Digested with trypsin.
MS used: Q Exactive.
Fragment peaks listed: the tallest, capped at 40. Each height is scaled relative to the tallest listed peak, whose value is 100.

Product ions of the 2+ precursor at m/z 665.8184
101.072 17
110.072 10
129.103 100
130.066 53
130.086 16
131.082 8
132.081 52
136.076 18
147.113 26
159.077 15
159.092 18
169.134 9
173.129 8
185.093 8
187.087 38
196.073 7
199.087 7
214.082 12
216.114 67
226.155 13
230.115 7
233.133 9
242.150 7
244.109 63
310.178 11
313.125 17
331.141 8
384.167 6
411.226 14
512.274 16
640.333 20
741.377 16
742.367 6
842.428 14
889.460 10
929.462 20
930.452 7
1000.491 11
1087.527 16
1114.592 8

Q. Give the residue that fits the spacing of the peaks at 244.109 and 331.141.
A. The interval measures 87.032 and matches serine (S), residue mass 87.032.

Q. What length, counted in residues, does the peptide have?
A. 13 amino acid residues.

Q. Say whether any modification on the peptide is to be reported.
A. No, there is none to report.

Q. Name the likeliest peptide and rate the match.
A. GWSASTTGATTYK [very strong, 99%]

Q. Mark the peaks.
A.
147.113 y1
310.178 y2
411.226 y3
512.274 y4
640.333 y6
741.377 y7
842.428 y8
929.462 y9
1000.491 y10
1087.527 y11
244.109 b2
331.141 b3
129.103 y1-18
130.086 y1-17
384.167 b4-18
216.114 a2
131.082 internal-SA-28
159.077 internal-SA
230.115 internal-TGA
136.076 immonium Y
159.092 immonium W

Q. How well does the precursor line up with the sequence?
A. The calculated m/z is 665.8173, so the error is +1.6 ppm.

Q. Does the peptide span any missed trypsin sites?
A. None.